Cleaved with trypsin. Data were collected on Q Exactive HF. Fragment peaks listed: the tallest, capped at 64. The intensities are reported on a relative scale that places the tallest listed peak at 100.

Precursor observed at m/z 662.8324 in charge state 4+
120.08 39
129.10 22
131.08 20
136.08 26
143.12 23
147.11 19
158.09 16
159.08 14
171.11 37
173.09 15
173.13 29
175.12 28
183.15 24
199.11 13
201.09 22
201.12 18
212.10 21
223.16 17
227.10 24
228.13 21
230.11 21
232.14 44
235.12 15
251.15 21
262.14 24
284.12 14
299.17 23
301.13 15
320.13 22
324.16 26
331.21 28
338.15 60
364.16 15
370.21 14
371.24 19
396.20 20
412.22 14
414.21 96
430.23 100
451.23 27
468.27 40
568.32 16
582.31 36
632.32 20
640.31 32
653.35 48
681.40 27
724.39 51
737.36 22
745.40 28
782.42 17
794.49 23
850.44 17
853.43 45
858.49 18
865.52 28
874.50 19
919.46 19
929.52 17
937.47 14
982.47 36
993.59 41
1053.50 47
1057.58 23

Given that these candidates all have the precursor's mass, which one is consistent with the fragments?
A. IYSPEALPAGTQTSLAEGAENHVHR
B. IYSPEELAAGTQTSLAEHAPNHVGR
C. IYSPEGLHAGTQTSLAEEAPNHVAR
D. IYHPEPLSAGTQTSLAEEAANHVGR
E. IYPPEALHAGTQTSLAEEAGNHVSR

IYHPEPLSAGTQTSLAEEAANHVGR (D).

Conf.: very high
Assignments: immonium Y = 136.08, y1-NH3 = 158.09, y1 = 175.12, internal AGT-H2O = 212.10, internal AGT = 230.11, y2 = 232.14, internal PEP = 324.16, y3 = 331.21, b3-H2O = 396.20, b3 = 414.21, y4 = 468.27, y5 = 582.31, b5 = 640.31, y6 = 653.35, y7 = 724.39, b6 = 737.36, b7 = 850.44, y8 = 853.43, b8-H2O = 919.46, b8 = 937.47, y9 = 982.47, y10 = 1053.50
Probably co-isolated: EAHIIFAIPADK, charge 2, m/z 662.87; its peaks: y1 = 147.11, b2 = 201.09, y2 = 262.14, b3 = 338.15, y4 = 430.23, b4 = 451.23, b7 = 782.42, y8 = 874.50